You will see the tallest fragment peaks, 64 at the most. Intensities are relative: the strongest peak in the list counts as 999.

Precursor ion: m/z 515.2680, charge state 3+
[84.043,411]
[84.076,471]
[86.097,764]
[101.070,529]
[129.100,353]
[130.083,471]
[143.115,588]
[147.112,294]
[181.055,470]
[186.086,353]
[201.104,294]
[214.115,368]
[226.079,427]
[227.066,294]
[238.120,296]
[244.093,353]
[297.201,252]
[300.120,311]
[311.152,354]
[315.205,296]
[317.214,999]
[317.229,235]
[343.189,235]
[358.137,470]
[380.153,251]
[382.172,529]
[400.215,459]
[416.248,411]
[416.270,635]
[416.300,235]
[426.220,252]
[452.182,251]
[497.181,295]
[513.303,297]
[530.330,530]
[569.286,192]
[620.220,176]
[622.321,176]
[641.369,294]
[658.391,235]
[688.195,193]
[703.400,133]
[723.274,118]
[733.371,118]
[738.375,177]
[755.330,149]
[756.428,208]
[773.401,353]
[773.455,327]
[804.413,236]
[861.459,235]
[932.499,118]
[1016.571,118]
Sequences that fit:
- AGLTGQNEDQNVGIK (strong, 90%)
Molecular formula: C63H106N20O25; Matched intensity: 35%; Bond coverage: 7 of 14; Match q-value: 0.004; Peptide ends: one end was not made by the enzyme; Order taken from the database: A1-T4, Q6-E8, N11-V12, G13-I14
Peak annotations: 84.043 immonium E-H2O; 86.097 immonium L/I; 101.070 a2; 129.100 y1-H2O; 130.083 y1-NH3; 147.112 y1; 317.214 y3; 343.189 b4; 400.215 b5; 513.303 y5-NH3; 530.330 y5; 641.369 y6-NH3; 658.391 y6; 773.401 y7

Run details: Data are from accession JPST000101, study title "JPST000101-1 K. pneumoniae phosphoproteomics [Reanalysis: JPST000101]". Biological source: Klebsiella pneumoniae. Sample conditions: extract: phosphopeptide enrichment. The proteins underwent trypsin digestion. The measurements were made on TripleTOF 5600.